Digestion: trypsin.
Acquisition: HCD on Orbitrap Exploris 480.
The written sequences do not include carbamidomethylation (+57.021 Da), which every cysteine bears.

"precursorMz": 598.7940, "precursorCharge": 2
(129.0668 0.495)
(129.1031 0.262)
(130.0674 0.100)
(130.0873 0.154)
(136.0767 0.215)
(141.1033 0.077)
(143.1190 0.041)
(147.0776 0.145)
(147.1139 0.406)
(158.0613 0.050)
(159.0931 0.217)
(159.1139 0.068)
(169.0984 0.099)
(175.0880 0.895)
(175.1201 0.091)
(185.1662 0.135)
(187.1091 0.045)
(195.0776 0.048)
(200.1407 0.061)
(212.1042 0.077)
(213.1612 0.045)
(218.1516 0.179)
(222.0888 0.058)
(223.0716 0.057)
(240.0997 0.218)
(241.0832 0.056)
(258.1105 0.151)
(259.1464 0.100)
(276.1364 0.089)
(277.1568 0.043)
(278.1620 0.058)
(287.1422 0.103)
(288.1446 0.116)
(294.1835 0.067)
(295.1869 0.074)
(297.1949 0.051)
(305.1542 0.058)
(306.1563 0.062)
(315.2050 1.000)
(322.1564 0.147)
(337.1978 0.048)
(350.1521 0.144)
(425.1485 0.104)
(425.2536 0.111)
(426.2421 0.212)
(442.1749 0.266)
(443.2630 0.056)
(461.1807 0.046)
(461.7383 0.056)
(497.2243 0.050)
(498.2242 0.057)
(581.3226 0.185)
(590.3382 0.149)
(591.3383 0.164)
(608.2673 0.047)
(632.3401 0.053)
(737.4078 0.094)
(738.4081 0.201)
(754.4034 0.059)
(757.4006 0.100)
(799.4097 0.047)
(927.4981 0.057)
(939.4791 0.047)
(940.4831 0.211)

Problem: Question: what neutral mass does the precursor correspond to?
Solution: Result 1195.573 Da; calc: (m/z − 1.00728) × 2.

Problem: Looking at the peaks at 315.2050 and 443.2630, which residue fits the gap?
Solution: With a residue mass of 128.0586, glutamine (Q) matches the gap of 128.0580.

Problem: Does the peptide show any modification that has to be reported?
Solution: Yes, the peptide has oxidation on W3.

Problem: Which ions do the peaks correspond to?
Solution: 147.11 = y1, 218.15 = y2, 315.21 = y3, 443.26 = y4, 590.34 = y5, 737.41 = y6, 939.48 = y7, 258.11 = b2, 129.10 = y1-H2O, 130.09 = y1-NH3, 200.14 = y2-H2O, 297.19 = y3-H2O, 425.25 = y4-H2O, 426.24 = y4-NH3, 240.10 = b2-H2O, 241.08 = b2-NH3, 442.17 = b3-H2O, 497.22 = int W[+15.9949]FF, 159.09 = imm W

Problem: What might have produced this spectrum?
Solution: EQW[+15.9949]FFQPAK - 90%

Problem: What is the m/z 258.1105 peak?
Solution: It is b2 at m/z 258.1105: the first 2 residues (EQ), charge 1+.

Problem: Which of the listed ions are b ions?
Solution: b2.